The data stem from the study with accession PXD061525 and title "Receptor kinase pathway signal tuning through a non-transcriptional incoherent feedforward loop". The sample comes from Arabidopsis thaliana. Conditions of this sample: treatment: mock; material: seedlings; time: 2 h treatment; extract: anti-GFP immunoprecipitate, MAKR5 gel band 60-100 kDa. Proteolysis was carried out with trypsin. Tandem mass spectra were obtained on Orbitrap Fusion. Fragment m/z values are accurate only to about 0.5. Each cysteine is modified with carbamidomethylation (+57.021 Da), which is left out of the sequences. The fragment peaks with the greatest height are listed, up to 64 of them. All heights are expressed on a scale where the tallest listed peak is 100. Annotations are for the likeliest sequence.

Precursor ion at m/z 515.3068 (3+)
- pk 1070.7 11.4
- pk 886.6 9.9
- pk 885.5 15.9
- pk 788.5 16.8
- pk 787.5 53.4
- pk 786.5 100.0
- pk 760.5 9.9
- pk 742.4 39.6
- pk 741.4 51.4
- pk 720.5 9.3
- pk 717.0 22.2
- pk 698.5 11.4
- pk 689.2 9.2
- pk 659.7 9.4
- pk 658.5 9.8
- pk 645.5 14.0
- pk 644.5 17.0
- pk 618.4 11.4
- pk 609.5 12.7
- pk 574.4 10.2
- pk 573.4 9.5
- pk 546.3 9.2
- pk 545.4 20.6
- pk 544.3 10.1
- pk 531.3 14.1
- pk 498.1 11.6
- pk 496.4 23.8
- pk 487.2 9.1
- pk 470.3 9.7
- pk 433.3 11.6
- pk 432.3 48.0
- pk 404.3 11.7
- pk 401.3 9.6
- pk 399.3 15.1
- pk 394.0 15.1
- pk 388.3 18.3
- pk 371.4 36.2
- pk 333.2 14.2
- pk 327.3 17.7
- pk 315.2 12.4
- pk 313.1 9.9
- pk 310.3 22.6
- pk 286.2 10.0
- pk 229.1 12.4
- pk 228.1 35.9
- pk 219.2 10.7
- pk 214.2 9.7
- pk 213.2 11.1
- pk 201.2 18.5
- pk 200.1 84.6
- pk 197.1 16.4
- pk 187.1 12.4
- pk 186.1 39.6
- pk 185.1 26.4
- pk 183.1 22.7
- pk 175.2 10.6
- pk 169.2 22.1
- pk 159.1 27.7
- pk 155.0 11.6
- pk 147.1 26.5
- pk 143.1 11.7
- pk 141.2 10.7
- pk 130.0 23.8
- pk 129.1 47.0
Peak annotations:
mz,ion
786.5,y8
200.1,a2
787.5,y8 13C
129.1,y1-H2O
228.1,b2
159.1,y3^2+
147.1,y1
388.3,y4
327.3,b3
885.5,y9
394.0,y8^2+
531.3,b5
609.5,y12^2+
618.4,y6
1070.7,y11
886.6,y9 13C
470.3,y5-NH3
487.2,y5
Top hit: NLVFGKVPAMVAGLK 99%
Modified residues: none
Molecular formula: C72H122N18O17S
Precursor error: +1.9 ppm
Intensity explained: 40%
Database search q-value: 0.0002
Measured neutral mass: 1542.899 Da
Order not fixed by the main ion series: N1-L2, P8-A9, G13-L14